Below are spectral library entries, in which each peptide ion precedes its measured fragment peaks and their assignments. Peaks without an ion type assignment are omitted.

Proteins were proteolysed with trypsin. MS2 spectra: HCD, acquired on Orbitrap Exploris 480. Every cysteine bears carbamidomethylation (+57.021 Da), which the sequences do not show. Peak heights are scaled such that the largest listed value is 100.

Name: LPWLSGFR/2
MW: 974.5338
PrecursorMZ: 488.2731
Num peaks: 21
120.08 26 Imm-F
158.09 5 y1-NH3
159.09 23 Imm-W
175.12 18 y1
183.15 23 a2
211.14 27 b2
256.14 26 int(PW-CO)
284.14 35 int(PW)
292.13 3 int(SGF)
362.18 2 y3-NH3
374.69 6 y6-NH3++
379.21 9 y3
397.23 10 b3
431.73 67 y7++
449.22 4 y4-NH3
466.24 47 y4
561.31 3 y5-H2O
562.30 4 y5-NH3
579.32 88 y5
765.40 100 y6
862.46 29 y7
Est. probability: 99%

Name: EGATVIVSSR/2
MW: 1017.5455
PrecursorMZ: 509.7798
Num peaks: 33
145.10 6 int(AT-CO)
157.06 36 int(SS-H2O)
158.09 3 y1-NH3
159.08 5 a2
169.06 9 b2-H2O
173.09 3 int(AT)
173.13 8 int(TV-CO)
175.07 32 int(SS)
175.12 10 y1
185.17 4 int(VI-CO)
187.07 19 b2
201.12 6 int(TV)
213.16 3 int(VI)
230.12 3 a3
240.10 3 b3-H2O
245.12 4 y2-NH3
258.11 7 b3
262.15 5 y2
332.16 7 y3-NH3
341.15 22 b4-H2O
349.18 24 y3
430.24 3 y4-H2O
431.23 3 y4-NH3
436.26 2 y9-H2O++
440.21 11 b5-H2O
448.25 53 y4
458.23 3 b5
544.31 3 y5-NH3
561.34 100 y5
660.40 34 y6
761.45 26 y7
815.46 17 y8-NH3
832.49 6 y8
Est. probability: 99%

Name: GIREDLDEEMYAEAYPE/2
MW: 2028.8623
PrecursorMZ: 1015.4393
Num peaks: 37
136.08 39 Imm-Y
148.06 2 y1
173.09 1 int(AE-CO)
201.09 8 int(AE)
207.11 2 int(YA-CO)
227.10 2 y2-H2O
235.11 4 int(YA)
245.11 100 y2
259.09 1 int(EE)
261.12 2 int(YP)
267.12 1 int(MY-CO)
272.12 4 int(AEA)
295.11 1 int(MY)
364.15 4 int(YAE)
408.18 7 y3
435.19 3 int(YAEA)
529.24 3 b9++
571.29 3 b5
594.76 5 b10++
676.30 4 b11++
684.36 2 b6
711.82 4 b12++
799.39 9 b7
928.44 4 b8
1029.49 2 a9
1057.48 14 b9
1188.52 19 b10
1323.59 2 a11
1351.60 7 b11
1394.62 2 a12
1422.64 5 b12
1523.67 2 a13
1551.67 10 b13
1594.70 5 a14
1622.70 13 b14
1757.78 19 a15
1785.77 21 b15
Est. probability: 99%

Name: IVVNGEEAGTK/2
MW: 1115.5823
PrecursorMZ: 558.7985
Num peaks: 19
129.10 44 y1-H2O
130.09 8 y1-NH3
147.11 16 y1
185.16 100 a2
213.16 58 b2
305.18 9 y3
358.21 6 y4-H2O
376.22 15 y4
505.26 9 y5
550.29 3 precursor-NH3++
691.33 26 y7
787.36 4 y8-H2O
788.34 9 y8-NH3
805.37 49 y8
812.41 10 b8
886.43 8 y9-H2O
887.41 9 y9-NH3
904.44 77 y9
1003.50 13 y10
Est. probability: 99%